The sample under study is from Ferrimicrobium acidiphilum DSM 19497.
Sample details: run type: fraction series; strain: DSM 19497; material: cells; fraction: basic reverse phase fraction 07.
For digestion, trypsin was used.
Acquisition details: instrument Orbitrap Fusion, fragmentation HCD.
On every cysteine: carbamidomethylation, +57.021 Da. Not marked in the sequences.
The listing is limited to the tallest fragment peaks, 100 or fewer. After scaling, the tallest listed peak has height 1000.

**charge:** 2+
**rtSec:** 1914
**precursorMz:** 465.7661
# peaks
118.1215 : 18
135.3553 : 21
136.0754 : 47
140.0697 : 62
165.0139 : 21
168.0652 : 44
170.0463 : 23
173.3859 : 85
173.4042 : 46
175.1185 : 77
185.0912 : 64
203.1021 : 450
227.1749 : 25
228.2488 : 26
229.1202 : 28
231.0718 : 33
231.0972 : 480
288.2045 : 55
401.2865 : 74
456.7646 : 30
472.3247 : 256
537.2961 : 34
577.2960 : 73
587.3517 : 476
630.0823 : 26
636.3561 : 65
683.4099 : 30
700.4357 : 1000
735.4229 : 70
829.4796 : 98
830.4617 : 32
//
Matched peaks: no ion series assigned
Call: unknown